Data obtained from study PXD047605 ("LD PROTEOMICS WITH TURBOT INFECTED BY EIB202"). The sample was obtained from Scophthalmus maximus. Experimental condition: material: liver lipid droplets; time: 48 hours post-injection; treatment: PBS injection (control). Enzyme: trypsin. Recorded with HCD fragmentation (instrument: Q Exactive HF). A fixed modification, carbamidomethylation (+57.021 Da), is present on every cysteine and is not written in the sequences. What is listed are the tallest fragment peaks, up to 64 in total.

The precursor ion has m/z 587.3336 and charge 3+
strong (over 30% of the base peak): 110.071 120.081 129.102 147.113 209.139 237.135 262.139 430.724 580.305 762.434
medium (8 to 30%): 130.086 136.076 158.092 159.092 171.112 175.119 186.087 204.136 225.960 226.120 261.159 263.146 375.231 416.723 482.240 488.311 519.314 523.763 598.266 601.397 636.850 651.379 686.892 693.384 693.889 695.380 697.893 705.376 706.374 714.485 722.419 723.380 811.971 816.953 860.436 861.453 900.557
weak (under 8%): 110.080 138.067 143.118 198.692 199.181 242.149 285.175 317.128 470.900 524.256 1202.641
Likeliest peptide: HVLQSSAHWLLLLDK - confident, 99%
Elemental formula: C82H130N22O21
Precursor error: +0.5 ppm
Cleavages seen: 10 of 14
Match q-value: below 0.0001
Neutral mass: 1758.979 Da
Labelled peaks:
mz,ion
147.113,y(1)+
262.139,y(2)+
375.231,y(3)+
488.311,y(4)+
601.397,y(5)+
714.485,y(6)+
900.557,y(7)+
519.314,y(8)++
762.434,y(13)++
811.971,y(14)++
237.135,b(2)+
723.380,b(7)+
860.436,b(8)+
430.724,b(8)++
523.763,b(9)++
580.305,b(10)++
636.850,b(11)++
693.384,b(12)++
129.102,y(1)-H2O+
130.086,y(1)-NH3+
705.376,b(7)-H2O+
209.139,a(2)+
695.380,a(7)+
242.149,internal-LQ
110.071,imm H
159.092,imm W
693.889,b(12)++ isotope